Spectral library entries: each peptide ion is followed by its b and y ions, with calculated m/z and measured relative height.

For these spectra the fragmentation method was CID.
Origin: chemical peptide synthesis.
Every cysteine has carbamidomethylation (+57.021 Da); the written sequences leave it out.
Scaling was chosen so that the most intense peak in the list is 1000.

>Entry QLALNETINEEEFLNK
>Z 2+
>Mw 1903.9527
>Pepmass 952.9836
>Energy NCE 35
# mass,Height,ion
313.19,60,b3
374.24,146,y3
426.27,50,b4
521.31,292,y4
540.31,44,b5
568.29,5,y9^2
650.35,225,y5
669.36,67,b6
683.33,10,y11^2
740.35,58,y12^2
770.40,77,b7
779.39,282,y6
796.89,94,y13^2
832.41,165,y14^2
883.49,153,b8
888.95,75,y15^2
908.44,215,y7
997.53,51,b9
1022.48,1000,y8
1126.57,78,b10
1135.56,368,y9
1236.61,666,y10
1255.62,71,b11
1365.65,337,y11
1384.66,108,b12
1479.70,458,y12
1531.73,69,b13
1592.78,180,y13
1644.81,110,b14
1663.82,183,y14
1758.85,48,b15
1776.90,3,y15

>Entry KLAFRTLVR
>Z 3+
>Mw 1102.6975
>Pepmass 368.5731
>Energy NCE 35
# mass,Height,ion
121.60,5,b2^2
157.12,60,b3^2
175.12,568,y1
194.14,13,y3^2
242.19,131,b2
244.66,37,y4^2
274.19,247,y2
308.70,88,b5^2
313.22,80,b3
396.25,1000,y6^2
415.77,108,b7^2
460.29,77,b4
465.30,286,b8^2
616.39,8,b5
644.42,6,y5
717.44,3,b6
791.49,2,y6
830.52,5,b7
929.59,1,b8

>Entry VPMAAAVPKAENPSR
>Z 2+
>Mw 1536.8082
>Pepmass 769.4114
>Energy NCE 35
# mass,Height,ion
262.15,12,y2
328.17,6,b3
359.20,23,y3
399.21,53,b4
401.21,15,y7^2
433.25,24,b9^2
449.74,44,y8^2
470.24,47,b5
473.25,82,y4
499.27,16,y9^2
533.29,19,b11^2
541.28,322,b6
570.31,57,y11^2
590.31,13,b12^2
602.29,46,y5
605.83,50,y12^2
640.35,286,b7
671.35,89,y13^2
673.33,59,y6
682.36,14,b14^2
719.88,259,y14^2
737.40,275,b8
801.42,17,y7
865.50,12,b9
898.47,1000,y8
936.53,15,b10
997.54,175,y9
1065.58,58,b11
1068.58,199,y10
1139.62,83,y11
1179.62,13,b12
1210.65,21,y12
1276.67,4,b13
1341.69,30,y13
1363.70,17,b14
1438.75,5,y14

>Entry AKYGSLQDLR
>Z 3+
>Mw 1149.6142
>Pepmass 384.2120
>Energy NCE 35
# mass,Height,ion
144.61,1,y2^2
175.12,56,y1
182.10,2,b3^2
200.14,274,b2
202.12,28,y3^2
254.13,20,b5^2
266.15,332,y4^2
288.20,482,y2
310.67,439,b6^2
363.20,65,b3
366.21,427,y6^2
374.70,631,b7^2
394.72,14,y7^2
403.23,925,y3
420.22,34,b4
432.22,233,b8^2
476.25,1000,y8^2
507.26,78,b5
531.29,800,y4
540.30,129,y9^2
620.34,236,b6
644.37,13,y5
731.40,4,y6
748.40,12,b7
788.43,1,y7

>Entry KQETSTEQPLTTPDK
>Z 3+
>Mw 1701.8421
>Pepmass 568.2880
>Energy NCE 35
# mass,Height,ion
244.13,2,b4^2
257.16,10,b2
262.14,1,y2
281.15,2,y5^2
337.69,10,y6^2
338.17,10,b6^2
359.19,111,y3
386.20,1000,b3
386.22,1000,y7^2
402.69,151,b7^2
450.25,167,y8^2
460.24,154,y4
466.72,812,b8^2
487.25,51,b4
514.77,21,y9^2
515.25,96,b9^2
561.29,152,y5
571.79,3,b10^2
574.28,40,b5
608.81,8,y11^2
622.31,154,b11^2
659.33,18,y12^2
672.84,64,b12^2
674.37,68,y6
675.33,131,b6
721.36,2,b13^2
771.42,1000,y7
778.88,25,b14^2
787.88,22,y14^2
804.37,217,b7
899.48,92,y8
932.43,375,b8
1028.53,5,y9
1029.48,2,b9
1142.57,1,b10
1216.61,1,y11

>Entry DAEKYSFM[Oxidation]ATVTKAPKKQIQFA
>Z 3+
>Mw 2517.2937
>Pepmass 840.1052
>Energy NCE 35
# mass,Height,ion
237.12,4,y2
304.14,5,b5^2
316.11,59,b3
365.18,28,y3
421.19,22,b7^2
444.21,72,b4
478.27,32,y4
480.29,86,y8^2
515.81,92,y9^2
530.23,547,b9^2
580.75,71,b10^2
606.32,25,y5
607.27,150,b5
630.28,116,b11^2
630.38,116,y11^2
694.30,72,b6
730.44,135,y13^2
734.42,117,y6
765.95,108,y14^2
780.37,279,b14^2
828.90,169,b15^2
841.37,2,b7
862.51,43,y7
892.95,92,b16^2
913.01,155,y16^2
956.52,645,y17^2
957.00,645,b17^2
959.57,445,y8
988.41,55,b8
1021.02,74,b18^2
1030.60,316,y9
1038.05,1000,y18^2
1059.45,50,b9
1077.57,248,b19^2
1102.10,100,y19^2
1141.60,100,b20^2
1158.70,91,y10
1160.49,34,b10
1166.62,48,y20^2
1215.13,9,b21^2
1259.56,125,b11
1259.75,125,y11
1358.82,17,y12
1360.61,52,b12
1459.86,4,y13
1488.70,30,b13
1530.90,2,y14
1559.74,5,b14
1677.94,2,y15